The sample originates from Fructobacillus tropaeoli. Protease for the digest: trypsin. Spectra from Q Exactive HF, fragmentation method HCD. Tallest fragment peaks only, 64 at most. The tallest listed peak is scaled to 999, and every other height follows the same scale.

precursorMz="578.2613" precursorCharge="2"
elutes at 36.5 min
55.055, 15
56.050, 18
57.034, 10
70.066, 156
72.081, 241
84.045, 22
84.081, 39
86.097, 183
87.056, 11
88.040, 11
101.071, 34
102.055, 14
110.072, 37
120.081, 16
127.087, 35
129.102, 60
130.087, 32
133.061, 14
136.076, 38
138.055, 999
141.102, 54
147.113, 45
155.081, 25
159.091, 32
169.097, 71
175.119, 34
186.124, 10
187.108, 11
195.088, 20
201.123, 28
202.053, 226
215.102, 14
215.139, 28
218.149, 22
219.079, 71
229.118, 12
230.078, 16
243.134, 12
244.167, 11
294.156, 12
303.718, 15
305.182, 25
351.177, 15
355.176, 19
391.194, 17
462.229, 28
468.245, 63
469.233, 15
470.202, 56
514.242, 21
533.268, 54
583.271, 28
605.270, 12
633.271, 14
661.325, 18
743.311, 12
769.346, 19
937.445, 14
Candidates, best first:
* AM[+15.9949]PAWDYSAK | 99%
Modifications: oxidation on M2
Elemental formula: C52H74N12O16S
Error: +1.2 ppm
Explained intensity: 22%
Bonds covered: 7 of 9
Residues the ladder does not order: A1-M2, P3-A4
Peak identities: y1+ (147.113), y2+ (218.149), y3+ (305.182), y4+ (468.245), y5+ (583.271), y6+ (769.346), y8+ (937.445), b2+ (219.079), y1-H2O+ (129.102), y1-NH3+ (130.087), y2-NH3+ (201.123), b2-CH4SO+ (155.081), P immonium (70.066), K-NH3 immonium (84.081), D immonium (88.040), Y immonium (136.076), W immonium (159.091)
Looks chimeric with: HGVGYDNVDLQAASER/3 at m/z 577.61, with y1+ (175.119), b2+ (195.088), b3+ (294.156), b4+ (351.177), y3+ (391.194), y4+ (462.229), b5+ (514.242), y5+ (533.268), y6+ (661.325), b7+ (743.311)